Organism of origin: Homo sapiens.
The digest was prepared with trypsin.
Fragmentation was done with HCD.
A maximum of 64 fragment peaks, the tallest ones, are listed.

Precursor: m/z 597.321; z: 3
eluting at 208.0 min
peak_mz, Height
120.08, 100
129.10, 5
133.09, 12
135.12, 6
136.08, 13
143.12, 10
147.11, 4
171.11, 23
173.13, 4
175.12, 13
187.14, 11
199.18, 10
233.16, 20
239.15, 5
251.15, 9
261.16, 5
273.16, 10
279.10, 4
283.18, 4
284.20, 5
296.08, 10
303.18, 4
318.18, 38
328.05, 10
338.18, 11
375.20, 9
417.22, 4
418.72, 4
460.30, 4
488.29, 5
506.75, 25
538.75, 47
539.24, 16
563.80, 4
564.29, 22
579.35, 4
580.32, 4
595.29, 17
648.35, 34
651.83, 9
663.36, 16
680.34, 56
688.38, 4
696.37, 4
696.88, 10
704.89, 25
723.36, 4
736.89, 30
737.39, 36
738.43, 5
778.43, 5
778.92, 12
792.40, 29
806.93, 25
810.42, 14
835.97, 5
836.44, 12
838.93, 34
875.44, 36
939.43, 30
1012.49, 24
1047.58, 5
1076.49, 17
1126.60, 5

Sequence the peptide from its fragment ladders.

The precursor ion (m/z 597.321, charge 3+) has a neutral mass of 1788.941 Da.

y ladder (C-terminus first), start = water + proton (19.018):
y1 175.12: +156.10 = R
y2 303.18: +128.06 = Q
y3 417.22: +114.04 = N
y4 564.29: +147.07 = F
y5 663.36: +99.07 = V
y6 792.40: +129.04 = E
y7 939.43: +147.03 = M(+15.99)
y8 1076.49: +137.06 = H
The gap from the last y ion to the whole peptide (MH+) is 713.46, which corresponds to an open gap

Series: b; read from: N-terminus; start: a proton (1.007):
b2 171.11: +170.10 = a gap that could be A + V, or G + L/I
b3 318.18: +147.07 = F
b5 488.29: +170.11 = a gap that could be A + V, or G + L/I

Across the two ladders, b 488.29 to the complement of y 1076.49: 226.18 = tentatively L/I + L/I

Reading, N- to C-terminus: <gap 170.10>F<gap 170.11><gap 226.18>HM(ox)EVFNQR (unresolved stretches are given as masses).

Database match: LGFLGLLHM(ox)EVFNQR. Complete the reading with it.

The gap of 170.10 is LG, calculated 170.106.
The gap of 170.11 is LG, calculated 170.106.
The gap of 226.18 is LL, calculated 226.168.
Peptide mass: 1788.935 Da (calculated).

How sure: 99%
Ion assignments: 120.08 is immonium F, 680.34 is y11++, 538.75 is y8++, 318.18 is b3, 875.44 is y7-CH4SO, 737.39 is y12++ iso1, 648.35 is y11-CH4SO++, 838.93 is y14++, 736.89 is y12++, 939.43 is y7, 792.40 is y6, 704.89 is y12-CH4SO++, 806.93 is y14-CH4SO++, 506.75 is y8-CH4SO++, 1012.49 is y8-CH4SO, 171.11 is b2, 564.29 is y4, 233.16 is int. FL-CO, 1076.49 is y8, 595.29 is y9++, 663.36 is y5, 810.42 is y13++, 175.12 is y1, 143.12 is a2, 651.83 is y10++, 251.15 is int. LH, 375.20 is int. GFLG, 488.29 is b5, 284.20 is int. LGL, 778.43 is y13-CH4SO++, 261.16 is int. FL, 303.18 is y2, 417.22 is y3, 460.30 is a5